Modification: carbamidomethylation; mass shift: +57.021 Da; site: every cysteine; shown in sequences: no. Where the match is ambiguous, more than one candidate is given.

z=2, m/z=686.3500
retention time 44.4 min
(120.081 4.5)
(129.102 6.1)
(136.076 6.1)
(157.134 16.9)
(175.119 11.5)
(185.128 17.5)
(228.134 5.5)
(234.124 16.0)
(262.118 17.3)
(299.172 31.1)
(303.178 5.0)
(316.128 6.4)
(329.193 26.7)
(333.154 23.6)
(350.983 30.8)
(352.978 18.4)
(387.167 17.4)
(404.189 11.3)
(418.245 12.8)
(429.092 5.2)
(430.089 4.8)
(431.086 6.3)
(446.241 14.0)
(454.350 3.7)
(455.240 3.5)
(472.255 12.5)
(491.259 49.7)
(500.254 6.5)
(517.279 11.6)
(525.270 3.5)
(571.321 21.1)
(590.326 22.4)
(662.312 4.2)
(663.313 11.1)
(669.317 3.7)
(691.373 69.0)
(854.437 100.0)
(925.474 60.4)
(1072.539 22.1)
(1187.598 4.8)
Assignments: 175.119 = y1 +R, 303.178 = y2 +Q, 491.259 = y4 +ST, 590.326 = y5 +V, 691.373 = y6 +T, 854.437 = y7 +Y, 925.474 = y8 +A, 1072.539 = y9 +F, 185.128 = b2 +AL, 299.172 = b3 +N, 446.241 = b4 +F, 517.279 = b5 +A, 500.254 = b5-NH3, 663.313 = b6-NH3, 157.134 = a2, 418.245 = a4, 228.134 = internal LN, 234.124 = internal NF-CO, 262.118 = internal NF, 333.154 = internal NFA, 120.081 = Imm-F, 136.076 = Imm-Y
Ranking:
1) ALNFAYTVSTQR selected as M+1 0.85
2) other 0.15
Modified residues: none; Monoisotopic mass: 1369.6990 Da; Share of listed intensity explained: 74%; Backbone bonds with an ion: 9 of 11; Taxon: Homo sapiens; Precursor neutral mass: 1370.685 Da (M+1 peak); Order taken from the database: A1-L2, S9-T10

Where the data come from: Taxonomy: Homo sapiens. The enzyme used for digestion was trypsin. Ion dissociation was performed by HCD.